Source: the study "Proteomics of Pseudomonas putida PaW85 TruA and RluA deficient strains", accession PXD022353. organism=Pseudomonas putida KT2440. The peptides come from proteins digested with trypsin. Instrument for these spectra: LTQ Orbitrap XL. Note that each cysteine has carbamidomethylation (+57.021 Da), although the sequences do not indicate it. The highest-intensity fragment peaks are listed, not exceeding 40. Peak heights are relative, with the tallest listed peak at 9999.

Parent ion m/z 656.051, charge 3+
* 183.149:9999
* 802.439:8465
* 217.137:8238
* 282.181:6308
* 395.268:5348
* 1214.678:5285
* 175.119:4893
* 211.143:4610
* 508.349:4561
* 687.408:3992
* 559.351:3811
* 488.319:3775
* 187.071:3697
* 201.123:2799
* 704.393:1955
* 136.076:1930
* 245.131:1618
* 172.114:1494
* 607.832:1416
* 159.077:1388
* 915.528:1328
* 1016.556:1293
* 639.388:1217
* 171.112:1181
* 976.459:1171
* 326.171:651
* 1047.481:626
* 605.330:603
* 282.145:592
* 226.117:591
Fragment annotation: 175.119: y1 +R, 488.319: y4 +SLI, 559.351: y5 +A, 687.408: y6 +Q, 802.439: y7 +D, 915.528: y8 +I, 1016.556: y9 +T, 1214.678: y11 +PT, 607.832: y11²⁺, 245.131: b2 +ML, 639.388: b6, 217.137: a2, 159.077: AS internal, 183.149: LP-CO internal, 201.123: SL internal, 211.143: LP internal, 282.181: PIA internal, 508.349: PIALL internal
Interpretation: MLPIALLPTTIDQASLIR (prob. 85%); or MLPIALLPTTLDQASLIR (prob. 15%)
I/L variants: identical fragment masses.
PTMs: none
Molecular formula: C89H156N22O25S
Theoretical neutral mass: 1965.1333 Da
Cleavages seen: 10 of 17
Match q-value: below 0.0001
Source protein: N-acetyltransferase domain-containing protein (PP_3712, Q88GK9)
Protein positions: 1-18
Organism: Pseudomonas putida
Neutral mass: 1965.131 Da
Order not fixed by the main ion series: M1-L2, P3-L6, P8-T9, S15-I17